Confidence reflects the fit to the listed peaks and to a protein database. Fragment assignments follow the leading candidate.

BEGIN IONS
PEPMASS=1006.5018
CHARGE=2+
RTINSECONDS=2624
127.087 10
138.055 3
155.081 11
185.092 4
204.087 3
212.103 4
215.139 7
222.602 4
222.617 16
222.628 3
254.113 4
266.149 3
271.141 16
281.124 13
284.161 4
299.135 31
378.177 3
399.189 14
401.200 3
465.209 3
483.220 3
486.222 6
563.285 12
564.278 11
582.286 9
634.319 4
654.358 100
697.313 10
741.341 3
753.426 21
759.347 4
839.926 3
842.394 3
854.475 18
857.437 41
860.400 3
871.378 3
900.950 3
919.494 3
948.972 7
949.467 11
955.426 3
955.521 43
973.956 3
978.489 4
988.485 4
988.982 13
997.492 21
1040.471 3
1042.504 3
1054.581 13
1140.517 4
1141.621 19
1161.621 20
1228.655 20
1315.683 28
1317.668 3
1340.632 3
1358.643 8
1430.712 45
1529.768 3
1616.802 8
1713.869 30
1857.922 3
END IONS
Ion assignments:
y6: 654.36
y14: 1430.71
y9: 955.52
y17++: 857.44
b4: 299.14
y17: 1713.87
y13: 1315.68
y7: 753.43
precursor-H2O++: 997.49
y12: 1228.66
y11: 1141.62
y8: 854.48
a4: 271.14
int. PSVD: 399.19
y10: 1054.58
b4-H2O: 281.12
b7-H2O: 564.28
b2: 155.08
b20++ isotope: 949.47
a2: 127.09
b8: 697.31
b7: 582.29
y16: 1616.80
b15: 1358.64
b20++: 948.97
int. PSVDS: 486.22
int. PSV: 284.16
b3: 212.10
int. SP: 185.09
b13-H2O: 1140.52
y15: 1529.77
b5-H2O: 378.18
b6: 483.22
b6-H2O: 465.21
int. PSV-H2O: 266.15
b10: 871.38
y18++: 900.95
y19: 1857.92
b15-H2O: 1340.63
y4: 401.20
Possible peptides:
- GPGSPSVDSSSVTTVPRPSTP | 99%
Modifications: none
Molecular formula: C84H138N24O33
Monoisotopic mass: 2010.9858 Da
Precursor error: +1.6 ppm
Share of listed intensity explained: 83%
Backbone bonds with an ion: 16 of 20
Protein: FHF complex subunit HOOK-interacting protein 1B (FHIP1B, Q8N612)
Location: 479-499
Measured neutral mass: 2010.989 Da

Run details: This one is from Homo sapiens. Sample conditions: material: kidney tissue; method: LC-MS/MS, Q Exactive HF. Fragmentation used: HCD.